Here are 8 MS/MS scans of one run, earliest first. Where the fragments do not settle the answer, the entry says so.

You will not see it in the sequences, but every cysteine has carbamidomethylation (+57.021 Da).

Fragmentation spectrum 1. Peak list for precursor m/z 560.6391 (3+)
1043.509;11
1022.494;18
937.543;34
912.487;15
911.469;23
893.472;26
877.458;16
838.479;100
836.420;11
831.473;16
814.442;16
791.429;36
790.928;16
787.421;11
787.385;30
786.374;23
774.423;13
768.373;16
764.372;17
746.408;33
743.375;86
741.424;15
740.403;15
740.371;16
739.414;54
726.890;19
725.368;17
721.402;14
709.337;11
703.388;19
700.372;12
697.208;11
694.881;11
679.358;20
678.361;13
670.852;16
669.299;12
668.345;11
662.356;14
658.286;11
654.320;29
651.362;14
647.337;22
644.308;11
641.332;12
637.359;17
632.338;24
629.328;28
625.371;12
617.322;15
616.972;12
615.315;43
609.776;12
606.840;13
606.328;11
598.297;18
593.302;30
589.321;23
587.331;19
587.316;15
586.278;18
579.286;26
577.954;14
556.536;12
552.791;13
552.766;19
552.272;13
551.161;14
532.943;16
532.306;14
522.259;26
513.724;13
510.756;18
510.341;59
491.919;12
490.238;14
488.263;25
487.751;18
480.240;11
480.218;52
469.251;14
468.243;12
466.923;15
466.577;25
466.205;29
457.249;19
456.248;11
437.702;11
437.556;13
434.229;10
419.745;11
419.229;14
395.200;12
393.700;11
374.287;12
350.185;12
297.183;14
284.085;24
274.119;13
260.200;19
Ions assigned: 260.200: y2 +LK, 510.341: y4 +HL, 625.371: y5 +D, 739.414: y6 +N, 838.479: y7 +V, 419.745: y7²⁺, 937.543: y8 +V, 606.840: y10²⁺ +FQ, 662.356: y11²⁺ +E(-h2o), 790.928: y14²⁺ +LSG, 468.243: b5, 615.315: b6 +F, 743.375: b7 +Q, 654.320: b12²⁺, 721.402: y6-H2O, 725.368: b7-H2O, 587.316: a6, 466.205: internal VNDH, 480.218: internal NDHL
Suggested sequence: VLSGE(-h2o)FQVVNDHLLK (tentative); alternatively VLS(-h2o)GEFQVVNDHLLK (speculative)

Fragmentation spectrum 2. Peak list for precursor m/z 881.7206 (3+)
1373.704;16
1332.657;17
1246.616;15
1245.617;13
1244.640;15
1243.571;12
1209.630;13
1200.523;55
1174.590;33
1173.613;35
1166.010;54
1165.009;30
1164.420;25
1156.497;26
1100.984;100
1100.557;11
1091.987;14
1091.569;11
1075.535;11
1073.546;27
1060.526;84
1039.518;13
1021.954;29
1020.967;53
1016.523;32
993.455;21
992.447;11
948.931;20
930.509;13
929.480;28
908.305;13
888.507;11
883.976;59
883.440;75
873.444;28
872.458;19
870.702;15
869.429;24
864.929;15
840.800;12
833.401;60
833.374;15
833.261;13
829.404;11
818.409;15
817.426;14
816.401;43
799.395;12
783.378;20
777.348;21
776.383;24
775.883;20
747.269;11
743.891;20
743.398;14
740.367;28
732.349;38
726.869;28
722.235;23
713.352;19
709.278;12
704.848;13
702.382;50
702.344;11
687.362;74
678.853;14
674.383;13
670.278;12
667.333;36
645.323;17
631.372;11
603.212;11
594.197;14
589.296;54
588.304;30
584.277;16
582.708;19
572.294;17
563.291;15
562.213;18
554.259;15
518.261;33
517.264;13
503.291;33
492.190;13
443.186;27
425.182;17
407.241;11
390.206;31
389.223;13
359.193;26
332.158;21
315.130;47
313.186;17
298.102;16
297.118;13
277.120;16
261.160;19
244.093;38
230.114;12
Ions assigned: no assignments
Suggested sequence: no confident match

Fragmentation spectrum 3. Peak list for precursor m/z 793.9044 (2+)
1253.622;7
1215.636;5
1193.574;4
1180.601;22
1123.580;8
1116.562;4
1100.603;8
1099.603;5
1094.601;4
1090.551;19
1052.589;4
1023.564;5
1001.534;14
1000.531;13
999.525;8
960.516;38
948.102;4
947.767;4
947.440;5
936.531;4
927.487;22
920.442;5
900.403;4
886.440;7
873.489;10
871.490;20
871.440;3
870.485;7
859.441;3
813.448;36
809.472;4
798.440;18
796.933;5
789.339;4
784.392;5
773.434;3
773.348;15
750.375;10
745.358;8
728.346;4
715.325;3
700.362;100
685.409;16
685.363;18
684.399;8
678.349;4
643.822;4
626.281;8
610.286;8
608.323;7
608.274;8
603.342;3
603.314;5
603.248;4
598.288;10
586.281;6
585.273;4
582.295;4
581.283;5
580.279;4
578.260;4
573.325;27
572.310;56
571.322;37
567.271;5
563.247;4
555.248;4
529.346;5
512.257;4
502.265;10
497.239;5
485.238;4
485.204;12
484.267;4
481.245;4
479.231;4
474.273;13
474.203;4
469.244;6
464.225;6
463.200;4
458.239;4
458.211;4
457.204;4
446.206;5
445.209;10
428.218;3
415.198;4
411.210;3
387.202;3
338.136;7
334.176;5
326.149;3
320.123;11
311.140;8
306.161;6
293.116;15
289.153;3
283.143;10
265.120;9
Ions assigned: 502.265: y4, 603.314: y5 +T, 700.362: y6 +P, 813.448: y7 +L, 960.516: y8 +F, 1123.580: y9 +Y, 1180.601: y10 +G, 293.116: b2 +EY, 626.281: b5 +IGY, 773.348: b6 +F, 886.440: b7 +L, 387.202: y3-H2O, 485.238: y4-NH3, 586.281: y5-NH3, 582.295: y10-NH3²⁺, 445.209: b4-H2O, 608.274: b5-H2O, 265.120: a2, 598.288: a5, 745.358: a6, 784.392: prec-H2O²⁺, 334.176: internal YIG, 481.245: internal IGYF, 497.239: internal YIGY
Suggested sequence: EYIGYFLPTPETR selected as M+1 (firm)

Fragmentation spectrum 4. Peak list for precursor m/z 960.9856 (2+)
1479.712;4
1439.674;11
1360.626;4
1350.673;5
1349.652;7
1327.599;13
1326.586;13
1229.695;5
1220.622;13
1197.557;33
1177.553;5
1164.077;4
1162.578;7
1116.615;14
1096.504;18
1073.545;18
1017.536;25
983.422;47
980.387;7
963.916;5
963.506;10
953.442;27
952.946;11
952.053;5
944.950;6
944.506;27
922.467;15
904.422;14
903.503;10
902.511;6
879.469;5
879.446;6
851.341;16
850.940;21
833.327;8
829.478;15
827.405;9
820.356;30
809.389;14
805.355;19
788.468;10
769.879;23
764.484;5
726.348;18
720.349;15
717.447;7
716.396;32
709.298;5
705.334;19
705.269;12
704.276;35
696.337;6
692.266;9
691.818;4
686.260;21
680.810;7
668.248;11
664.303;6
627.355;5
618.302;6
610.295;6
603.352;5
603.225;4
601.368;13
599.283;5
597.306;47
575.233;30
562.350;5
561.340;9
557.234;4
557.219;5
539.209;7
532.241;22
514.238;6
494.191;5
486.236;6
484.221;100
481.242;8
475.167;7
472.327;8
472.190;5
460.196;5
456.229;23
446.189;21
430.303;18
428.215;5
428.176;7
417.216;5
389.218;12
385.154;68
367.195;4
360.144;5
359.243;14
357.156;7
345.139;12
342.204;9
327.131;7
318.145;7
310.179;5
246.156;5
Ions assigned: 430.303: y4, 561.340: y5 +M, 788.468: y8 +AGV, 902.511: y9 +N, 1017.536: y10 +N(deam), 1116.615: y11 +V, 1229.695: y12 +L, 850.940: y16²⁺, 879.446: y17²⁺ +G, 318.145: b3 +YGP, 417.216: b4 +V, 532.241: b5 +D, 692.266: b6 +C, 805.355: b7 +L, 904.422: b8 +V, 1360.626: b13, 389.218: a4
Suggested sequence: YGPVDCLVN(deam)NAGVMLLGK (tentative); alternatively YGPVDCLVNN(deam)AGVMLLGK (tentative)

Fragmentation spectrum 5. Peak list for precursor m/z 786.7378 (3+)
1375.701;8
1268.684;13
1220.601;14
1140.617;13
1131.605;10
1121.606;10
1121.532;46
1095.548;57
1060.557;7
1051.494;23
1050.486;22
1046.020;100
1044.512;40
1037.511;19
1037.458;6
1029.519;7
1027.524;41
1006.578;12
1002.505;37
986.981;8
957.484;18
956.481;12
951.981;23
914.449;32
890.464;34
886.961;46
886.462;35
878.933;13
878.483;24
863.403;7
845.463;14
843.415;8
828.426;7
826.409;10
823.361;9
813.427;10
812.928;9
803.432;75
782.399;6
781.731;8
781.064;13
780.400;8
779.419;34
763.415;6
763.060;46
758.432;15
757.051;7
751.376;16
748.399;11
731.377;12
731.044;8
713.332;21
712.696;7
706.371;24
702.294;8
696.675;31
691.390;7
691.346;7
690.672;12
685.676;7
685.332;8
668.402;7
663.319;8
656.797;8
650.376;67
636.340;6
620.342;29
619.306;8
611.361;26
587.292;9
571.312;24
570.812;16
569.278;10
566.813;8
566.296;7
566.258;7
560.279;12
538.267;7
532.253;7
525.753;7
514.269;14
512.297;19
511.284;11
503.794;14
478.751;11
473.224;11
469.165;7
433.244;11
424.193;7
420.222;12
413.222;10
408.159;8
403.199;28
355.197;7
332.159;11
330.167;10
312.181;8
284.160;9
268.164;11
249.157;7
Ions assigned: 650.376: y5, 779.419: y6 +E, 878.483: y7 +V, 1006.578: y8 +K, 503.794: y8²⁺, 1121.606: y9 +D, 1268.684: y10 +F, 691.390: y11²⁺ +I, 748.399: y12²⁺ +N, 812.928: y13²⁺ +E, 886.462: y14²⁺ +F, 951.981: y15²⁺ +M, 1002.505: y16²⁺ +T, 1046.020: y17²⁺ +S, 1095.548: y18²⁺ +V, 763.060: y19³⁺ +P, 268.164: b3 +APV, 355.197: b4 +S, 587.292: b6 +TM, 863.403: b8 +FE, 1037.511: y17-NH3²⁺, 569.278: b6-H2O, 781.064: prec-NH3³⁺, 284.160: internal PVS, 408.159: internal MFE, 663.319: internal PVSTMF, 813.427: y13²⁺+i, 886.961: y14²⁺+i
Suggested sequence: APVSTMFENIFDKVEPHLQR (fair)

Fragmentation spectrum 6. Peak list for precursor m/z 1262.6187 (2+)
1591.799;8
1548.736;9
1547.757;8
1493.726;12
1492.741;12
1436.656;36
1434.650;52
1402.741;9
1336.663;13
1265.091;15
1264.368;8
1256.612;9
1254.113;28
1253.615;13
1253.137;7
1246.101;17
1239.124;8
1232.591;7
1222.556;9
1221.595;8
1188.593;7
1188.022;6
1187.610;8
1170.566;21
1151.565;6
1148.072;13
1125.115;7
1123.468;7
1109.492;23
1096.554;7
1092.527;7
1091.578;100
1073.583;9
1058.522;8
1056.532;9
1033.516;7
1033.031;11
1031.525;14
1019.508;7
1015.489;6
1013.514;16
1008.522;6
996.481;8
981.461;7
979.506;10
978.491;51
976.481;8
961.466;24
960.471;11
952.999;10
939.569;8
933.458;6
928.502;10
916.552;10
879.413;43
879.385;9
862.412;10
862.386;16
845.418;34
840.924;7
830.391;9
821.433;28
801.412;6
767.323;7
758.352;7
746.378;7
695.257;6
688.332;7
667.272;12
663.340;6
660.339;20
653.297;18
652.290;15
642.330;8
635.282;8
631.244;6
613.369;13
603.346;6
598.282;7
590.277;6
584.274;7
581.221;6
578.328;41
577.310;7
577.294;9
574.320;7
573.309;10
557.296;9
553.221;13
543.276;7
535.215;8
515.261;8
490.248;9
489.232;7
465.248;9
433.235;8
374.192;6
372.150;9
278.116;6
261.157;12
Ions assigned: 261.157: y2 +NK, 465.248: y4 +GF, 578.328: y5 +L, 821.433: y7 +GW, 1151.565: y10 +SGW, 1336.663: y12 +QG, 1492.741: y14 +GV, 1591.799: y15 +V, 1096.554: y21²⁺, 573.309: b5, 660.339: b6 +S, 845.418: b8 +NA, 1031.525: b10 +SV, 1187.610: b12 +GV, 642.330: b6-H2O, 1013.514: b10-H2O, 1253.137: prec-H2O²⁺, 1253.615: prec-NH3²⁺, 543.276: internal WGWL, 1254.113: prec-NH3²⁺+i
Suggested sequence: MVTQLSNASVGVQGSGWGWLGFNK selected as M+1 (good)

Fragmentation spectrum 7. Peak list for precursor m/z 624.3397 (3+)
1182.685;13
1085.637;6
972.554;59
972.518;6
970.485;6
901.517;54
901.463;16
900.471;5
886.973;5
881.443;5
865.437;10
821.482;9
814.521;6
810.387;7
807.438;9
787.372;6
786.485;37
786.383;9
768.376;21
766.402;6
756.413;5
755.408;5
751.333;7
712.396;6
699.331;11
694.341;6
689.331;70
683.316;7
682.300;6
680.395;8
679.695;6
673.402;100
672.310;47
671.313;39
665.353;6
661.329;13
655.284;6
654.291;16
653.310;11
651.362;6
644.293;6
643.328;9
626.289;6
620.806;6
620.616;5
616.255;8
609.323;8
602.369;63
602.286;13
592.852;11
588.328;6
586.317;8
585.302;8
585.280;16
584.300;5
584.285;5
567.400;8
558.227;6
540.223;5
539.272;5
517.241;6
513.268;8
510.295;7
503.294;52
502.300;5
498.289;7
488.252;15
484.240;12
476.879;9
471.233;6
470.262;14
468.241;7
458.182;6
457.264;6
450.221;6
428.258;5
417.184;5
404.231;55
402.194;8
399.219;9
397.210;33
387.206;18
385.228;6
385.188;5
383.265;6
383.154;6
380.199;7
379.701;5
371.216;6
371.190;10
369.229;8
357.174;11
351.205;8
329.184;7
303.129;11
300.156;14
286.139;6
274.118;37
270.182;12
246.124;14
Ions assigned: no assignments
Suggested sequence: no peptide assigned

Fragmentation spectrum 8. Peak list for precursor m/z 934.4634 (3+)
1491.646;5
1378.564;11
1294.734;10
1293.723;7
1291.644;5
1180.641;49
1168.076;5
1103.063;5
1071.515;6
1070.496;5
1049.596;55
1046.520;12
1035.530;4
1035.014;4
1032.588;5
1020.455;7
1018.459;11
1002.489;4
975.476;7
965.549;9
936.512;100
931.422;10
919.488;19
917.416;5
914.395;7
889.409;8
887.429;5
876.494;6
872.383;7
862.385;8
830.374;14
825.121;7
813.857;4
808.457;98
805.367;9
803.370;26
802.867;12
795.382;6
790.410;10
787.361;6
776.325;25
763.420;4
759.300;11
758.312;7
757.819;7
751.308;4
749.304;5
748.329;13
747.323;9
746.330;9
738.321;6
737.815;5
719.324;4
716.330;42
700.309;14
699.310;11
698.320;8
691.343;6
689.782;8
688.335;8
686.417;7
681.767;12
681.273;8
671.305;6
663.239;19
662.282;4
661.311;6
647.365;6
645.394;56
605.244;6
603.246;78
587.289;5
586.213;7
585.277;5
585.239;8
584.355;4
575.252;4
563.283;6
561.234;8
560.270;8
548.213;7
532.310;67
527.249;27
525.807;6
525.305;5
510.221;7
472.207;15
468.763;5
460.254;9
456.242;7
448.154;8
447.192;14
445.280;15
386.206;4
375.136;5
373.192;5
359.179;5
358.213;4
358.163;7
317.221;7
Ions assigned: 317.221: y3 +AVK, 445.280: y4 +Q, 532.310: y5 +S, 645.394: y6 +L, 808.457: y7 +Y, 936.512: y8 +Q, 468.763: y8²⁺, 1049.596: y9 +I, 525.305: y9²⁺, 358.163: b3 +DLE, 472.207: b4 +N, 603.246: b5 +M, 716.330: b6 +I, 830.374: b7 +N, 931.422: b8 +T, 1018.459: b9 +S, 1378.564: b12 +MND, 1491.646: b13 +L, 919.488: y8-NH3, 460.254: y8-NH3²⁺, 1032.588: y9-NH3, 585.239: b5-H2O, 586.213: b5-NH3, 698.320: b6-H2O, 699.310: b6-NH3, 914.395: b8-NH3, 575.252: a5, 688.335: a6, 375.136: internal ENM, 386.206: internal SQAV, 448.154: internal SMND, 525.807: y9²⁺+i, 700.309: b6-NH3+i
Suggested sequence: DLENMINTSMNDLLM(ox)IQYLSQAVK selected as M+1 (tentative); alternatively DLENMINTSM(ox)NDLLMIQYLSQAVK selected as M+1 (tentative)

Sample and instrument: The sample material stems from Adineta vaga. Sample details: material: whole animal soluble protein extract. The proteins underwent trypsin digestion. The experiment used timsTOF Pro as its mass spectrometer.